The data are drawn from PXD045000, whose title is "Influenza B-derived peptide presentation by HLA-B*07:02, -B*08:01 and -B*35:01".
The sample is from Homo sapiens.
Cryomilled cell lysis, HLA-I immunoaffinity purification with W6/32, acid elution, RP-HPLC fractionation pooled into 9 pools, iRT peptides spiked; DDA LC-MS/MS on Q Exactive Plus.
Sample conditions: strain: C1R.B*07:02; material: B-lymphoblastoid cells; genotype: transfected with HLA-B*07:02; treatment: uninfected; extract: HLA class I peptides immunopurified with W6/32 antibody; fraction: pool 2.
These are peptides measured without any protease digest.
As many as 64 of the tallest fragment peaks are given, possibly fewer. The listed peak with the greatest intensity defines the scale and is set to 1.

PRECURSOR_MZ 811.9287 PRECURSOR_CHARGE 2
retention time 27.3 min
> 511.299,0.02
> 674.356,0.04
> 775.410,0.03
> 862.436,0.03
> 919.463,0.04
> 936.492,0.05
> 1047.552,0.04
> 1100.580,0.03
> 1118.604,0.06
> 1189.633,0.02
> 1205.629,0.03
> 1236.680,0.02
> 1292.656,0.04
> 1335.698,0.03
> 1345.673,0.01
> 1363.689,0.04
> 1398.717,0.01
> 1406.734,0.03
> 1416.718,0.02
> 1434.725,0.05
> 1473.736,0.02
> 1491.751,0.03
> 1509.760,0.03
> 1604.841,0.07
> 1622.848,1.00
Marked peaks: {"511.299": "b5", "674.356": "b6", "775.410": "b7", "862.436": "b8", "919.463": "b9", "1047.552": "b10", "1100.580": "b11-H2O", "1118.604": "b11", "1205.629": "b12", "1292.656": "b13", "1335.698": "a14", "1345.673": "b14-H2O", "1363.689": "b14", "1406.734": "a15", "1416.718": "b15-H2O", "1434.725": "b15", "1473.736": "b16-H2O", "1491.751": "b16", "1622.848": "prec"}
Best candidate: SPRAVYTSGKASSAAGL, very high, 99%
Molecular formula: C69H115N21O24; Error: +0.3 ppm; Matched intensity: 89%; Backbone bonds with an ion: 12 of 16; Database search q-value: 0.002; From protein: DNA replication licensing factor MCM6 (MCM6, Q14566); Observed mass: 1621.843 Da; Order not fixed by the main ion series: S1-V5